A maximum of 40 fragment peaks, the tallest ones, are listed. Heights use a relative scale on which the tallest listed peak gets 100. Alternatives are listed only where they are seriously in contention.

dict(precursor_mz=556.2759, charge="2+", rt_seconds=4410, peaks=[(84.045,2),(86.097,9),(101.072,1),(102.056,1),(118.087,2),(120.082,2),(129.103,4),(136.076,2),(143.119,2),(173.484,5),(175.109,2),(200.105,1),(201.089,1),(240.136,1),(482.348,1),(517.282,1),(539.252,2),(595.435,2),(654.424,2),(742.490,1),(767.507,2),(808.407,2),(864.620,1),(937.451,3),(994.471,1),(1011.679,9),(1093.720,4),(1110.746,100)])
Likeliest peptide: QLFQYQEGV
Conf.: confident
Modified residues: none | Chemical formula: C51H74N12O16 | Calculated monoisotopic mass: 1110.5346 Da | Mass error: +2.4 ppm | Matched intensity: 17% | Organism: Homo sapiens | Neutral mass: 1110.537 Da
Annotation:
84.045 → immonium E-H2O
86.097 → immonium L/I
101.072 → a1
102.056 → immonium E
118.087 → y1
120.082 → immonium F
136.076 → immonium Y
175.109 → y2
517.282 → b4
808.407 → b6
937.451 → b7
994.471 → b8
Likely co-fragmented peptide: RLVILLREV/2 at m/z 555.87, with b4 482.348, b5 595.435, y6 742.490, b7 864.620

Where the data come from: Sample species: Homo sapiens. Conditions of this sample: run type: fraction series; strain: SK-N-MC expressing HLA-A*02:01; material: cells; health: Ewing sarcoma; treatment: untreated; extract: HLA class I peptides (bb7.2 immunoprecipitation); fraction: 1. The workflow contained no protease digestion step. Acquisition instrument: Orbitrap Fusion.